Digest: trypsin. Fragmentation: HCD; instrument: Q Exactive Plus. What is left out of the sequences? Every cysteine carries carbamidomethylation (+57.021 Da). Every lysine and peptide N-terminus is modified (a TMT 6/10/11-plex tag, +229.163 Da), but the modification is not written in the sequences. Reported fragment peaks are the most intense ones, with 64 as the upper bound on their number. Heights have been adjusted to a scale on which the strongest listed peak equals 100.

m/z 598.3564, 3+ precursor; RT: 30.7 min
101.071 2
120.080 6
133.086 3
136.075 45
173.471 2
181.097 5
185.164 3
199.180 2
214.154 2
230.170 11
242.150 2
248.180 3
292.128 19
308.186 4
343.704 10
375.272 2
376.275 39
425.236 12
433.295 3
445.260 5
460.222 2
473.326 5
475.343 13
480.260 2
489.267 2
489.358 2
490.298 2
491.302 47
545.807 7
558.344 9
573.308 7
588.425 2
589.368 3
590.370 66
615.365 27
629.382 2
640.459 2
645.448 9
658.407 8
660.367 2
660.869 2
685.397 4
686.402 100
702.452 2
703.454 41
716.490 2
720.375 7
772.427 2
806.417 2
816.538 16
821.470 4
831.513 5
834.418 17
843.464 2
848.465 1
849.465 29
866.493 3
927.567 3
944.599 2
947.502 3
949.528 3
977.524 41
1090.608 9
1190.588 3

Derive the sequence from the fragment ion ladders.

The precursor is at m/z 598.3564, its charge is 3+, and its neutral mass is 1792.047 Da.

y ladder, starting at 19.018 for water plus a proton, read from the C-terminus:
y1 376.275: +357.257 = K(+229.16)
y2 491.302: +115.027 = D
y3 590.370: +99.068 = V
y4 703.454: +113.084 = L/I
y5 816.538: +113.084 = L/I
y6 944.599: +128.061 = Q
Intact peptide (MH+) less the final y ion: 848.46 = a gap (residues unknown)

b series | from N-terminus | start H+ (1.007):
b? 445.260: +444.253 = a gap that fits N + T, or Q + S, after taking off the terminal +229.16 (order open)
b? 558.344: +113.084 = L/I
b? 615.365: +57.021 = G
b? 686.402: +71.037 = A
b? 849.465: +163.063 = Y
b? 977.524: +128.059 = Q
b? 1090.608: +113.084 = L/I

What the steps support is {444.253}LGAYQLLVDK; they leave the rest open. Read L as L or I.

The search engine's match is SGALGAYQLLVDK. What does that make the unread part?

(tmt)-SGA accounts for the 444.253 gap (calc. 444.254).
Whole peptide: calculated 1792.050 Da, measured 1792.047.

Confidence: firm
Interpreted peaks:
b6+ 686.40
y3+ 590.37
y2+ 491.30
imm(Y) 136.08
y4+ 703.45
b8+ 977.52
y1+ 376.28
b7+ 849.47
b5+ 615.37
internal YQ 292.13
y5+ 816.54
intact tag 230.17
b9+ 1090.61
b4+ 558.34
a6+ 658.41
b3+ 445.26
a7+ 821.47
a8+ 949.53
y6-NH3+ 927.57
y6+ 944.60
imm(Q) 101.07
internal QL-CO 214.15
internal QL 242.15